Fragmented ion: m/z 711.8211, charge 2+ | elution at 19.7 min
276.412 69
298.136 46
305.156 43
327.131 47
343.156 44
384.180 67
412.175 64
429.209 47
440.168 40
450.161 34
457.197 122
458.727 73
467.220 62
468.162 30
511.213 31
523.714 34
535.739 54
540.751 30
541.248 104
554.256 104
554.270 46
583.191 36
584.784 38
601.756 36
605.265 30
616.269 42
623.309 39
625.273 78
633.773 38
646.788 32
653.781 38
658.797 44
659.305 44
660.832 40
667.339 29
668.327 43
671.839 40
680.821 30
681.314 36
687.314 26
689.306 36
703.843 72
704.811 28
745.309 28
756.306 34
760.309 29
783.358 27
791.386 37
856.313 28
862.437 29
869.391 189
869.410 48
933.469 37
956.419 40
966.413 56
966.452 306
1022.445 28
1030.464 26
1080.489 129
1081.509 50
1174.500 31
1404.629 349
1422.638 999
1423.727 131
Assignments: 467.22 is y_3 +YER, 667.34 is y_5 +IS, 966.45 is y_8 +PSD, 1080.49 is y_9 +N, 540.75 is y_9 2+, 605.27 is y_10 2+ +E, 633.77 is y_11 2+ +G, 343.16 is b_3 +(cam)-VGE, 457.20 is b_4 +N, 554.26 is b_5 +P, 756.31 is b_7 +SD, 869.39 is b_8 +I, 956.42 is b_9 +S, 625.27 is y_11-NH3 2+, 440.17 is b_4-NH3, 1422.64 is parent
Sequence: (cam)-VGENPSDISYER (prob. 80%)

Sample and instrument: The digestion used trypsin.